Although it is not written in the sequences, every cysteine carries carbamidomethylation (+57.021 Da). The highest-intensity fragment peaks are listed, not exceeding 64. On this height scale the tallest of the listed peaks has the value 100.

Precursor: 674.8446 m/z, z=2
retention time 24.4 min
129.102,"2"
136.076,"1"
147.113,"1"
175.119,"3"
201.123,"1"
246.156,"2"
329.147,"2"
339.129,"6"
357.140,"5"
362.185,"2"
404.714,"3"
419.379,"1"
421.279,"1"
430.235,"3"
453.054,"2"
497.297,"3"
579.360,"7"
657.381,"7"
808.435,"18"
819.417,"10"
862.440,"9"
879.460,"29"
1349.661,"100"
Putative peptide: (-17.03)-QSGTLANDLYRK, very likely
Molecular formula: C58H93N17O20 | Share of listed intensity explained: 38% | Bonds covered: 5 of 11 | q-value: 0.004 | Protein: Uncharacterized protein (CHLRE_03g178400v5, A0A2K3DXJ8) | Species: Chlamydomonas reinhardtii | Observed mass: 1347.675 Da | Residues whose order the peaks leave open: Q1-T4, N7-D8, L9-R11
Assigned peaks:
147.113 y1+
579.360 y4+
808.435 y6+
404.714 y6++
879.460 y7+
357.140 b4+
129.102 y1-H2O+
862.440 y7-NH3+
339.129 b4-H2O+
329.147 a4+
136.076 immonium Y

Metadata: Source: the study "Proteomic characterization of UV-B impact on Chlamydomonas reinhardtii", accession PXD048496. The biological material was derived from Chlamydomonas reinhardtii. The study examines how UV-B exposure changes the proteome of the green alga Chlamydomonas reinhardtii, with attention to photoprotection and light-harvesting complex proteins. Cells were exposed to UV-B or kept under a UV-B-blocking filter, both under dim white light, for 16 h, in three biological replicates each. The proteins were cleaved with trypsin. What were the spectra measured on? Q Exactive HF.